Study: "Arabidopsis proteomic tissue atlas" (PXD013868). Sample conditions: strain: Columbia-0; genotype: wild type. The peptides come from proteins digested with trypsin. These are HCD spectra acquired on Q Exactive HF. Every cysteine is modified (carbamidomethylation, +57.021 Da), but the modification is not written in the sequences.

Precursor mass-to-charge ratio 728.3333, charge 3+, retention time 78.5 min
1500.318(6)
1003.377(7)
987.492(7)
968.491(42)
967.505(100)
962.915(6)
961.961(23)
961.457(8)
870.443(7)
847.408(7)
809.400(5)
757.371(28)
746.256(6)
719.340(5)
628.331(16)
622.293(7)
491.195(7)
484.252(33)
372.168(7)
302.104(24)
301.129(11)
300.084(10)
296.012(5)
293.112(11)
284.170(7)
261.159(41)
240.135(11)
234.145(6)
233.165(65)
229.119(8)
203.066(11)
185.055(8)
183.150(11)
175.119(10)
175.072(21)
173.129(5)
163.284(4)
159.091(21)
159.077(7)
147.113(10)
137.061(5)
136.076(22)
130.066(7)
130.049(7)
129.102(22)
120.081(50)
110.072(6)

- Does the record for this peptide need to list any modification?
  None to report.

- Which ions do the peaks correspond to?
  147.11,y1+
284.17,y2+
628.33,y5+
757.37,y6+
870.44,y7+
967.51,y8+
484.25,y8++
203.07,b2+
746.26,b7+
1003.38,b9+
129.10,y1-H2O+
185.06,b2-H2O+
300.08,b3-H2O+
175.07,a2+
372.17,int AWN
110.07,imm. H
159.09,imm. W

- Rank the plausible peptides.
  DSDDQNAAWNVPLEACIHK
Match confidence: near certain, 99%
Also possible: none close

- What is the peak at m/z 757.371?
  The peak at m/z 757.371 comes from y6+, that is, the last 6 residues (EACIHK), charge 1+.

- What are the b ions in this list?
  b2, b7 and b9.

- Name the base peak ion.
  Assignment for m/z 967.505: y8+, i.e. the last 8 residues (PLEACIHK), charge 1+.